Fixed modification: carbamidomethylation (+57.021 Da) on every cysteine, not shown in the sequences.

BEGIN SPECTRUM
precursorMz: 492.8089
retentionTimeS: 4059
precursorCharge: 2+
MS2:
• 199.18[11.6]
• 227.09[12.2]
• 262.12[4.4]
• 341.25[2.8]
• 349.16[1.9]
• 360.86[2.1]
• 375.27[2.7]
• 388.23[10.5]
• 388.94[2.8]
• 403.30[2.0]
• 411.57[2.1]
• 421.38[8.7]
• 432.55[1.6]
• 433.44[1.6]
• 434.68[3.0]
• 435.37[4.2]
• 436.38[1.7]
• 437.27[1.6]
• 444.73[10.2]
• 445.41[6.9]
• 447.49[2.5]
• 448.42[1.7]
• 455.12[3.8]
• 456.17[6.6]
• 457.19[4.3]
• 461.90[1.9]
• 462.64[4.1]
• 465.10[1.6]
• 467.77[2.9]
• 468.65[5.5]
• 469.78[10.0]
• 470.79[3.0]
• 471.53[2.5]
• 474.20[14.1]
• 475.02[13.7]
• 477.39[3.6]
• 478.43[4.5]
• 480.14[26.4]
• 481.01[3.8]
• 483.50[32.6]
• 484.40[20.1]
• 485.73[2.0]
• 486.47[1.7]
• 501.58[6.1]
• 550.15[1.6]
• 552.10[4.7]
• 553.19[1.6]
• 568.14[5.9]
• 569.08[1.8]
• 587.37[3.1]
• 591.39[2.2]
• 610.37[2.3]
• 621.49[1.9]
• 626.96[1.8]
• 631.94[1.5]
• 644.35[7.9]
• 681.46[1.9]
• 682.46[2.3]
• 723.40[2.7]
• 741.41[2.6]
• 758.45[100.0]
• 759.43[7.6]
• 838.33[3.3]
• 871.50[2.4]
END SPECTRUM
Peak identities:
262.12  y2
375.27  y3
587.37  y5
644.35  y6
758.45  y7
871.50  y8
227.09  b2
341.25  b3
610.37  b6
723.40  b7
741.41  y7-NH3
480.14  b5-NH3
199.18  a2
483.50  precursor-H2O^2
481.01  b5-NH3 M+1
759.43  y7 M+1
Shortlist:
  LINGVILDK 99%
Modified residues: none
Formula: C45H81N11O13
Calculated mass: 983.6015 Da
Precursor mass error: +1.7 ppm
Bond coverage: 6 of 8
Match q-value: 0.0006
Protein match: T-complex protein 1 subunit epsilon (CCT5, P40413)
Organism: Saccharomyces cerevisiae
Observed mass: 983.603 Da
Residues the ladder does not order: V5-I6, D8-K9

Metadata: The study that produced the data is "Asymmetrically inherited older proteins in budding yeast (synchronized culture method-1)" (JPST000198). The sample derives from Saccharomyces cerevisiae. The sample: material: daughter cells; treatment: alpha-factor synchronization; time: one cell cycle after G1 release; fraction: fraction 11. Digestion was done with trypsin. The instrument was LTQ Orbitrap. Fragment masses are of low resolution, good to about 0.5 m/z.